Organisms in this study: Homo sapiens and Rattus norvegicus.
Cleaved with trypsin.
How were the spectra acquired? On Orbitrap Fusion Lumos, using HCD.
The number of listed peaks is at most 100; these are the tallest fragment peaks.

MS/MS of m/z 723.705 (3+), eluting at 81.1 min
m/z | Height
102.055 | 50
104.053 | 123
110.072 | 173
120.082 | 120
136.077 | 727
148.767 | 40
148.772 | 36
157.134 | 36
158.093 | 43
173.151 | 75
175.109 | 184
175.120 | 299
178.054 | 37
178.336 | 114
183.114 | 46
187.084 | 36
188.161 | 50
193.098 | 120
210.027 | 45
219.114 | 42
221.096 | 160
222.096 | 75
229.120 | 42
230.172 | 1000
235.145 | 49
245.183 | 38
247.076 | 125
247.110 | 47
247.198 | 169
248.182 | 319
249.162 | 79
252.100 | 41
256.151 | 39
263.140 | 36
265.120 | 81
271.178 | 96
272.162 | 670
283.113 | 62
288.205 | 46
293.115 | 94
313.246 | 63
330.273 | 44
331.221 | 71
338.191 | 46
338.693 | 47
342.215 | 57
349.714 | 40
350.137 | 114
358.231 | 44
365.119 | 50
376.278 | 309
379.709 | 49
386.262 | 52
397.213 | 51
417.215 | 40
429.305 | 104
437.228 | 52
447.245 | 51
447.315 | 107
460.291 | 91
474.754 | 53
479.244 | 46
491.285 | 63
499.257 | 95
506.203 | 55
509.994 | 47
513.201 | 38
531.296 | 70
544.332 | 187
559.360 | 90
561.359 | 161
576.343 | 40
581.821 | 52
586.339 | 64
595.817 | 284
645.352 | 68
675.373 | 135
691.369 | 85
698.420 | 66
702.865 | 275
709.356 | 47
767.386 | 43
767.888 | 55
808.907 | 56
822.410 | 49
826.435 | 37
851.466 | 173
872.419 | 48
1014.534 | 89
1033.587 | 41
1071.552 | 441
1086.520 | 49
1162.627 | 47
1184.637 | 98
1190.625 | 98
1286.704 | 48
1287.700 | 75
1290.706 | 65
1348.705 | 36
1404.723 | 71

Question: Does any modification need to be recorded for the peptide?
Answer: The answer is yes: a TMT 6/10/11-plex tag on K4 and oxidation on M5.

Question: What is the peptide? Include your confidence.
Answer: MDAK(+229.16)M(+15.99)YLGYEYVTAIR [very strong, 99%]

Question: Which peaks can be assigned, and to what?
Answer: 230.17 = whole tag, 136.08 = imm. Y, 272.16 = int. VTA, 1071.55 = y9, 175.12 = y1, 544.33 = int. DAK(+229.16), 851.47 = y7, 675.37 = b4, 247.08 = b2, 104.05 = imm. M, 350.14 = int. GYE, 1184.64 = y10, 271.18 = y2-NH3, 499.26 = y8-NH3++, 460.29 = y4, 559.36 = y5, 1014.53 = y8, 691.37 = int. DAK(+229.16)M(+15.99), 342.22 = y3-NH3, 102.06 = imm. E, 822.41 = b5, 288.21 = y2, 338.19 = b4++, 158.09 = y1-NH3, 576.34 = int. AK(+229.16)M(+15.99), 513.20 = int. GYEY